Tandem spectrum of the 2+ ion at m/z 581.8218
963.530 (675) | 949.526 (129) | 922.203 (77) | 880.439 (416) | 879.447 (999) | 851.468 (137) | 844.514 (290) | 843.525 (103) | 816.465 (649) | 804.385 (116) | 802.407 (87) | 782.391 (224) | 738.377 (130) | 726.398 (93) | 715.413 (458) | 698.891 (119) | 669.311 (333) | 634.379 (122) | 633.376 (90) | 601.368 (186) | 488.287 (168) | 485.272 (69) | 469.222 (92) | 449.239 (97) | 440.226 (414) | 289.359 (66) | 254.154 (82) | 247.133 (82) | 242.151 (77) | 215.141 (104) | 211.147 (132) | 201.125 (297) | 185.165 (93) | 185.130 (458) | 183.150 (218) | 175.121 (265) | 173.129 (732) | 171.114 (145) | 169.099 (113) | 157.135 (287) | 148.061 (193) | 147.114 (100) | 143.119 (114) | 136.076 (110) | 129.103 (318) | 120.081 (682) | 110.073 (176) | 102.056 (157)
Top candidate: ALVPLAEMYR
Chance of being right: 0.99
Modified residues: none
Chemical formula: C53H87N13O14S
Monoisotopic mass: 1161.6216 Da
Matched intensity: 30%
Bonds covered: 6 of 9
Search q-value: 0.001
Residues the ladder does not order: A1-L2, A6-E7, M8-Y9
Peak assignments: 879.447 is y7, 185.130 is b2, 440.226 is y7^2+, 669.311 is y5, 157.135 is a2, 175.121 is y1, 782.391 is y6, 102.056 is E immonium, 136.076 is Y immonium, 469.222 is y3

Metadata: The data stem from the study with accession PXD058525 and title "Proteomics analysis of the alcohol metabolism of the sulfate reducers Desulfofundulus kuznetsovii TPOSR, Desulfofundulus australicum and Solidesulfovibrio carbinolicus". Sample details: material: cells; genotype: wild type; treatment: electron donor: methanol; dose: 20 mM; medium: sulfate basal medium with cobalt and vitamin B12; time: mid-exponential phase. For digestion, trypsin was used. Note that the data were acquired on Orbitrap Exploris 480 with HCD fragmentation.